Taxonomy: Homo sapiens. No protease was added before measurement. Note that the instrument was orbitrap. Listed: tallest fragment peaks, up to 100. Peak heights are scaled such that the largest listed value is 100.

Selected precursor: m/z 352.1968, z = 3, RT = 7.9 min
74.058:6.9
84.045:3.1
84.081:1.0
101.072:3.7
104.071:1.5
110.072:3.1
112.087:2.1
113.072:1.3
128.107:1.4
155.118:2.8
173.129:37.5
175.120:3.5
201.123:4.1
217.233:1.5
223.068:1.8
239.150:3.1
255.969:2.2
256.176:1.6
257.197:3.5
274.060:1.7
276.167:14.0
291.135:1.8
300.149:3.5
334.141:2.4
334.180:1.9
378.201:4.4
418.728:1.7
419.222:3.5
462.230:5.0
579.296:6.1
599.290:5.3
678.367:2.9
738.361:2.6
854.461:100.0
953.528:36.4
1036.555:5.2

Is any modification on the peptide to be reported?
No modifications to list.

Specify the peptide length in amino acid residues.
Peptide length = 9 residues.

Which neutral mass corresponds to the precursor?
M = (m/z − 1.00728) × 3 = 1053.569 Da.

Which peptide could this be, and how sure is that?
{"TVVRHGETR": "99%"}

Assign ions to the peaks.
854.461	y7
173.129	a2
953.528	y8
276.167	y2
599.290	y5
462.230	y4
378.201	y6^2
201.123	b2
300.149	y5^2
419.222	y7-17^2
175.120	y1
84.045	Imm-E-18
110.072	Imm-H
738.361	y6-17
112.087	Imm-R-17
418.728	y7-18^2
256.176	int. VR